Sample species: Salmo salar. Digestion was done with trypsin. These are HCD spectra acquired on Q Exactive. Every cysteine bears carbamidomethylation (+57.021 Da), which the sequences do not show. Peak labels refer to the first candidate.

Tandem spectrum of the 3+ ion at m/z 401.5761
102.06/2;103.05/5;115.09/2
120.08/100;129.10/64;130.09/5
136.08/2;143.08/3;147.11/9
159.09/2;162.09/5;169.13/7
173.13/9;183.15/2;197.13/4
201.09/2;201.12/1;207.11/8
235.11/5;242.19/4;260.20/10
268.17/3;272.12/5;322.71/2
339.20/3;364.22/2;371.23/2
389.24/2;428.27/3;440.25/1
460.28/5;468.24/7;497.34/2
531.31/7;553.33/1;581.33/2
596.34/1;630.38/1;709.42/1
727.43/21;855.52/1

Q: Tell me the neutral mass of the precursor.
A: 1201.706 Da, which is the difference m/z − 1.00728 multiplied by 3.

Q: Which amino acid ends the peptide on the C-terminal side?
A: It is lysine (K).

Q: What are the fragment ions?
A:
ion	m/z
y1 +K	147.11
y2 +L	260.20
y3 +E	389.24
y4 +A	460.28
y5 +A	531.31
y6 +V	630.38
y7 +P	727.43
y7 2+	364.22
y8 +K	855.52
y8 2+	428.27
b2 +FS	235.11
y1-H2O	129.10
y1-NH3	130.09
y2-H2O	242.19
y3-H2O	371.23
y7-H2O	709.42
a2	207.11
internal AA-CO	115.09
internal AA	143.08
internal PV-CO	169.13
internal SL-CO	173.13
internal PV	197.13
internal AE	201.09
internal SL	201.12
internal PVA	268.17
internal AAE	272.12
internal PVAA	339.20
internal PVAAE	468.24
internal PVAAEL	581.33
imm E	102.06
imm F	120.08

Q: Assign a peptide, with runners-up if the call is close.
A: FSLKPVAAELK [99%]

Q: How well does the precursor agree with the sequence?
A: Theory gives m/z 401.5763; the error is then -0.5 ppm.

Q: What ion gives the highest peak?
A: The peak at m/z 120.08 is the ion imm F, which here means the immonium ion of phenylalanine.